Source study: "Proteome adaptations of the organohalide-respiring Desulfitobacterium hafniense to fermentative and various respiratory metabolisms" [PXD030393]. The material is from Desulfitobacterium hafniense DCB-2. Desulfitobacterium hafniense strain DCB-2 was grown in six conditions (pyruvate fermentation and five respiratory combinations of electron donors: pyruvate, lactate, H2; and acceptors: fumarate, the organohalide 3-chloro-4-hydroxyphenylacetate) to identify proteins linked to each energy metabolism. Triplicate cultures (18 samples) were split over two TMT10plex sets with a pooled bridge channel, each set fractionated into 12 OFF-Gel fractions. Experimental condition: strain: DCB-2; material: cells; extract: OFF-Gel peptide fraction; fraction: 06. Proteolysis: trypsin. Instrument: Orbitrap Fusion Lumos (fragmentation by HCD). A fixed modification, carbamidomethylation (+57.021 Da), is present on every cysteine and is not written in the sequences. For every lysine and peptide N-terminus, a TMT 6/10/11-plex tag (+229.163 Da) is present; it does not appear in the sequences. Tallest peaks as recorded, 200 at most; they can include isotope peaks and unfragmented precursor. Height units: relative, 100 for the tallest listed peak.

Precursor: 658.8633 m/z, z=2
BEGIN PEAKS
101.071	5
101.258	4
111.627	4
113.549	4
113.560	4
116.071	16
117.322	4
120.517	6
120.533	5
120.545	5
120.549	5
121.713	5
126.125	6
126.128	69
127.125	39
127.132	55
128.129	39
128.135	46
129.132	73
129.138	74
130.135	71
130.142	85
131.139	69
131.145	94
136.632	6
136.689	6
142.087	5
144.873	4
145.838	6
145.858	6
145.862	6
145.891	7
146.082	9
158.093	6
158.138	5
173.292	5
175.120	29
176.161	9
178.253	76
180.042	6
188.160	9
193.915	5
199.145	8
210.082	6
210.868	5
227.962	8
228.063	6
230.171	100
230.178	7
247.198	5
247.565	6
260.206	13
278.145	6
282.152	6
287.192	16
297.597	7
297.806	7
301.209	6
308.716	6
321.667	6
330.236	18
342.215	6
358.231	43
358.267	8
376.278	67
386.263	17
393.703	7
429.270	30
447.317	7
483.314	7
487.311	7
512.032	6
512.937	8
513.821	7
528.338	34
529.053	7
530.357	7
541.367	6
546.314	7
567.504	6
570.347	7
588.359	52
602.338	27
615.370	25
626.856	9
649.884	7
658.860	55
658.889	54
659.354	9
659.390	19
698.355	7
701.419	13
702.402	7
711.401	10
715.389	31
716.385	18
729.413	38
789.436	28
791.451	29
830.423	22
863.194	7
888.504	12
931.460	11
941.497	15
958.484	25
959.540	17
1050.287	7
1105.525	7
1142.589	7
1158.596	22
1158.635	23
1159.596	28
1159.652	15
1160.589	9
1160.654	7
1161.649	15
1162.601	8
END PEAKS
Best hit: GVTDNNQIAR
Certainty: 99%
Elemental formula: C51[13C]4H94N17[15N]O19 | Precursor mass error: +5.6 ppm | Share of listed intensity explained: 49% | Cleavages seen: 7 of 9 | Protein match: Branched-chain amino acid transport system carrier protein (Dhaf_2270, B8FSU0) | Protein positions: 214-223 | Organism: Desulfitobacterium hafniense | Measured neutral mass: 1315.712 Da | Residues the ladder does not order: I8-A9
Fragment annotation:
- 175.120: y1
- 715.389: y6
- 931.460: y8
- 287.192: b1
- 386.263: b2
- 487.311: b3
- 602.338: b4
- 830.423: b6
- 958.484: b7
- 158.093: y1-NH3
- 342.215: y3-NH3
- 698.355: y6-NH3
- 358.267: a2
- 658.860: parent++
- 101.071: imm Q
- 230.171: tag ion
- 126.125: tag reporter
- 126.128: tag reporter
- 127.125: tag reporter
- 127.132: tag reporter
- 128.129: tag reporter
- 128.135: tag reporter
- 129.132: tag reporter
- 129.138: tag reporter
- 130.135: tag reporter
- 130.142: tag reporter
- 131.139: tag reporter
- 131.145: tag reporter
Likely co-fragmented peptide: QAVSNPDK, charge 2, m/z 658.89; its peaks: y1 376.278, b2 429.270, b3 528.338, y3 588.359, b4 615.370, y4 702.402, b5 729.413, y5 789.436, y6 888.504, b7 941.497, y7 959.540